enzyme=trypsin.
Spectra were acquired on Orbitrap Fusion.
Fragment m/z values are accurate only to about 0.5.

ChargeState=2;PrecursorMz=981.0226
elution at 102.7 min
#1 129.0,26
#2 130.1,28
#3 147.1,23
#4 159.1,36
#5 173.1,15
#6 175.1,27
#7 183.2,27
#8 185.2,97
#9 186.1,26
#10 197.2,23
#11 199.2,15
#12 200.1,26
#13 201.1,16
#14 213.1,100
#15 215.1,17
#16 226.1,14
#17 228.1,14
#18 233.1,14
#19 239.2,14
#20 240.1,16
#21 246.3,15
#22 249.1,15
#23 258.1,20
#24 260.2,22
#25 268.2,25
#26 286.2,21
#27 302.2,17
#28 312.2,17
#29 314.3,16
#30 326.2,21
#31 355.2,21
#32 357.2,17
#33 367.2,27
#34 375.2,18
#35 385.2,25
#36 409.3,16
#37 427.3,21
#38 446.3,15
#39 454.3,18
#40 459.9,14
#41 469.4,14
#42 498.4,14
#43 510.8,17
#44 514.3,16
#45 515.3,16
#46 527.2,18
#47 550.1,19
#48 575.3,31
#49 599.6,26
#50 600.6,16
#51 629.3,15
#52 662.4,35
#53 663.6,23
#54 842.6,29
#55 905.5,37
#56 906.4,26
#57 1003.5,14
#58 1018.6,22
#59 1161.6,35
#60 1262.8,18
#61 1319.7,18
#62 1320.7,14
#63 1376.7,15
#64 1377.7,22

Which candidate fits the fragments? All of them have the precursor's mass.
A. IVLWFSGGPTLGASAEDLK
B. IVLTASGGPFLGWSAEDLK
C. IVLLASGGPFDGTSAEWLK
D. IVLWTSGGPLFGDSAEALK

Selected: B, IVLTASGGPFLGWSAEDLK.

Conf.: near certain
Peak identities: 147.1 -> y1; 260.2 -> y2; 375.2 -> y3; 575.3 -> y5; 662.4 -> y6; 905.5 -> y8; 1018.6 -> y9; 1262.8 -> y11; 1319.7 -> y12; 1376.7 -> y13; 213.1 -> b2; 326.2 -> b3; 427.3 -> b4; 498.4 -> b5; 129.0 -> y1-H2O; 130.1 -> y1-NH3; 357.2 -> y3-H2O; 409.3 -> b4-H2O; 185.2 -> a2; 159.1 -> imm. W; 906.4 -> y8 13C; 1320.7 -> y12 13C